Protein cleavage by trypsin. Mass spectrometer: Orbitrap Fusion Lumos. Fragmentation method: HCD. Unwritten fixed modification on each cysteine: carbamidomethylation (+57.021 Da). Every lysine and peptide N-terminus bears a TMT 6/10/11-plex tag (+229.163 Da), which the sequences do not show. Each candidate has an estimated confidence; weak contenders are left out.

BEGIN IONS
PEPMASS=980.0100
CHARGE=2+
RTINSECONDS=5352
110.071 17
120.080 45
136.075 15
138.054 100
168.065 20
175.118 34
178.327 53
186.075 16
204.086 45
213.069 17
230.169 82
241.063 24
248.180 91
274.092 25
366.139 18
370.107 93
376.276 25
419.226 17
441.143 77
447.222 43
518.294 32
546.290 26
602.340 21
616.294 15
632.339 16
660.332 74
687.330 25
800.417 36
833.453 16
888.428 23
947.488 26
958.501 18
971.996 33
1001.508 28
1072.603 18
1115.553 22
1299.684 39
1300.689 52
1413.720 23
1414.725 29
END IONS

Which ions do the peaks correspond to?
y_1 +R (175.118), y_4 +QLW (602.340), y_7 +NIE (958.501), y_10 +PMI (1299.684), y_11 +N (1413.720), b_2 +GC (447.222), b_3 +V (546.290), b_4 +N (660.332), b_6 +PM (888.428), b_7 +I (1001.508), b_8 +N (1115.553), a_2 (419.226), a_3 (518.294), a_4 (632.339), whole tag (230.169), y_10 M+1 (1300.689), y_11 M+1 (1414.725)

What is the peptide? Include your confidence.
  GCVNPMINIEQLWR (99%)

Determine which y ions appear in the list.
y1, y4, y7, y10 and y11.

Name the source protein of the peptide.
Cleavage stimulation factor subunit 3 (CSTF3, Q12996), residues 175 to 188.

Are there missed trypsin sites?
Zero.

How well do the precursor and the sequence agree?
The theoretical m/z is 980.0107, which gives an error of -0.7 ppm.